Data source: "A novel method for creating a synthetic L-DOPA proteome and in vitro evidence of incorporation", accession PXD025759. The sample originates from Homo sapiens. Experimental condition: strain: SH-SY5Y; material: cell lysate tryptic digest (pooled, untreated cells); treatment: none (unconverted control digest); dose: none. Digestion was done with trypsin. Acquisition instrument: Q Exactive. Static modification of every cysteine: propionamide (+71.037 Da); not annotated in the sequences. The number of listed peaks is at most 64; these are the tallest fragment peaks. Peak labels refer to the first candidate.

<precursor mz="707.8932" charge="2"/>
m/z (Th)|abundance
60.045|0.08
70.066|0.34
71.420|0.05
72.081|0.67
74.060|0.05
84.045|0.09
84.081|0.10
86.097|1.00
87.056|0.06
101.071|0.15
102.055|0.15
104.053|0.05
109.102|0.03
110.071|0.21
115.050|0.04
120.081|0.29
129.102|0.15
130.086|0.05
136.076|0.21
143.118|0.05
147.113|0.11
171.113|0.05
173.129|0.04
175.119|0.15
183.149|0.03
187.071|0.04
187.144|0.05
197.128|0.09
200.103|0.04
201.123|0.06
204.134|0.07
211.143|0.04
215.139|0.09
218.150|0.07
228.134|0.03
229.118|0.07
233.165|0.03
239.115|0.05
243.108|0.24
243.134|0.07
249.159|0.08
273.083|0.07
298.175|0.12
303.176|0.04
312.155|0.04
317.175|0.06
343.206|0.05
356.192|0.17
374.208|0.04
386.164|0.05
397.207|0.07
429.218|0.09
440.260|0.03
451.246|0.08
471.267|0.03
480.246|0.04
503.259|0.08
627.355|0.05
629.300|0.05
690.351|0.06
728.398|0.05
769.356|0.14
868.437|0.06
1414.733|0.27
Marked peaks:
175.119	y(1) +R
343.206	y(3) +PA
471.267	y(4) +Q
627.355	y(6) +GV
728.398	y(7) +T
115.050	b(1) +[+43.0058]-A
243.108	b(2) +Q
356.192	b(3) +L
503.259	b(4) +F
87.056	a(1)
187.144	int(LT-CO)
197.128	int(LT-H2O)
215.139	int(LT)
228.134	int(VQ)
70.066	immonium P
72.081	immonium V
74.060	immonium T
84.045	immonium Q-NH3
86.097	immonium L/I
101.071	immonium Q
120.081	immonium F
Rank 1: [+43.0058]-AQLFALTGVQPAR
Probability: 90%
Other possibilities: nothing close
Modifications: carbamylation on the N-terminus | Calculated mass: 1413.7728 Da | Explained intensity: 53% | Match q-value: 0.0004 | Protein's organism: Homo sapiens | Observed mass: 1413.772 Da | Residues whose order the peaks leave open: A5-L6, G8-V9, P11-A12